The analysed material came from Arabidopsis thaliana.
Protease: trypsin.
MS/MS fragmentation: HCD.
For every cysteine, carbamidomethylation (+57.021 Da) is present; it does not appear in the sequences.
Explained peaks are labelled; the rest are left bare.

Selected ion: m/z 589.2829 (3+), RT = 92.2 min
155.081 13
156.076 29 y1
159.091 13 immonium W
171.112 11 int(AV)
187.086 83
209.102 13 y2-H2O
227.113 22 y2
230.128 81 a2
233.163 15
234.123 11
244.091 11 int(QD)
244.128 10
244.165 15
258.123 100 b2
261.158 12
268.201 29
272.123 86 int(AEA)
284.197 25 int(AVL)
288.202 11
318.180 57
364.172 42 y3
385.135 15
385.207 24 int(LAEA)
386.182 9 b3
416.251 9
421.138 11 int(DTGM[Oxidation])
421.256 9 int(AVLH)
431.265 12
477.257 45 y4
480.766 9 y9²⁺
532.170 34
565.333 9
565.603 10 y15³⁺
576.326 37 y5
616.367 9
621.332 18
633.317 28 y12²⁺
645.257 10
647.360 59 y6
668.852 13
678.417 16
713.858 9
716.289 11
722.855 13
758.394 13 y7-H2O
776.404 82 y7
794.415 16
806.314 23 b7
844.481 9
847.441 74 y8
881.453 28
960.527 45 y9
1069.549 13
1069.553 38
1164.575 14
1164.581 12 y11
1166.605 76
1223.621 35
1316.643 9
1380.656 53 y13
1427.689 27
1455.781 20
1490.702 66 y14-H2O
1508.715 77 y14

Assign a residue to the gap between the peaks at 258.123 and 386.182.
Here the gap is 128.059, a match for glutamine (Q) with its residue mass of 128.059.

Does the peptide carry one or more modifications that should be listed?
Yes, report oxidation on M7.

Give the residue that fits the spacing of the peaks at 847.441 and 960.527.
Peak-to-peak difference 113.086; matches leucine or isoleucine (L/I), residue mass 113.084.

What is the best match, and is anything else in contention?
* AWQDTGM[Oxidation]LAEAVLHAH (confidence 0.99)